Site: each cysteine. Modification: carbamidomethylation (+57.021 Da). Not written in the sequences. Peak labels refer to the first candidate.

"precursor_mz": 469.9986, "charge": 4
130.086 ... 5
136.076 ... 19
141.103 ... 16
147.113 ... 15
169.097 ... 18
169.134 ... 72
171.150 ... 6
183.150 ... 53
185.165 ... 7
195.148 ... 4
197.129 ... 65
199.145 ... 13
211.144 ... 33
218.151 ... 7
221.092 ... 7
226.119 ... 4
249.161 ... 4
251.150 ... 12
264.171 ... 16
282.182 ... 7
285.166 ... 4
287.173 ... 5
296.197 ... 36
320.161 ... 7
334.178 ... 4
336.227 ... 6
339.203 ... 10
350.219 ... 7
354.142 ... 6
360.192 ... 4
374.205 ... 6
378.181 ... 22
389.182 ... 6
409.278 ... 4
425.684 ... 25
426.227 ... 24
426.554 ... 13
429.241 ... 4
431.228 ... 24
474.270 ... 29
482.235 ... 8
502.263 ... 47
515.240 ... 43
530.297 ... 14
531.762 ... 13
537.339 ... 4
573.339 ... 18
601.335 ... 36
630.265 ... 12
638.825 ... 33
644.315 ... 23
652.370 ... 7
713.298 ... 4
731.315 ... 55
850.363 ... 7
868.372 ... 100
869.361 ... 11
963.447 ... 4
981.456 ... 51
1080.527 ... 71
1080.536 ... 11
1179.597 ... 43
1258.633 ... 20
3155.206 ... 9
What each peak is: y1+ +K 147.113 | y2+ +A 218.151 | y3+ +C 378.181 | y4+ +H 515.240 | y5+ +D 630.265 | y6+ +T 731.315 | y7+ +H 868.372 | y8+ +L 981.456 | y9+ +V 1080.527 | y10+ +V 1179.597 | y11++ +P 638.825 | b2+ +AP 169.097 | b3+ +I 282.182 | b5+ +YG 502.263 | b6+ +V 601.335 | y1-NH3+ 130.086 | y6-H2O+ 713.298 | y7-H2O+ 850.363 | y7-H2O++ 425.684 | y8-H2O+ 963.447 | y9-H2O++ 531.762 | y11-H2O+ 1258.633 | b3-H2O+ 264.171 | a2+ 141.103 | a5+ 474.270 | a6+ 573.339 | internal VP-CO 169.134 | internal VV-CO 171.150 | internal PI-CO 183.150 | internal VP 197.129 | internal VV 199.145 | internal PI 211.144 | internal YG 221.092 | internal LH 251.150 | internal VPV 296.197 | internal YGV 320.161 | internal IYG 334.178 | internal VLH 350.219 | internal HTD 354.142 | internal PIY 374.205 | internal PVVL 409.278 | internal PIYG 431.228 | internal PIYGV 530.297 | Y immonium 136.076
Rank 1: APIYGVPVVLHTDHCAK
Conf.: 99%
Elemental formula: C85H133N23O23S
Calculated monoisotopic mass: 1875.9665 Da
Matched intensity: 87%
Bond coverage: 14 of 16
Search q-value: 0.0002
Protein: Fructose-bisphosphate aldolase (BJF96_g46, A0A2J8D910)
Protein's organism: Verticillium dahliae
Observed mass: 1875.965 Da

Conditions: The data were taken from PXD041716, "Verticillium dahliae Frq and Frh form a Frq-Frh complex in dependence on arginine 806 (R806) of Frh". Species sampled: Verticillium dahliae JR2. The study tests whether the clock proteins Frq and Frh of the plant pathogenic fungus Verticillium dahliae form a complex, and whether this depends on arginine 806 of Frh. GFP pull-downs from strains expressing Frh-GFP or Frh(R806H)-GFP were compared with a wild-type control carrying free GFP, in three biological replicates. The sample: strain: JR2; material: mycelium; medium: simulated xylem medium; time: 2 days; extract: GFP pull-down eluate. Digestion enzyme: trypsin. What were the spectra measured on? Q Exactive HF. Note that fragments of known charge are reported as if singly charged.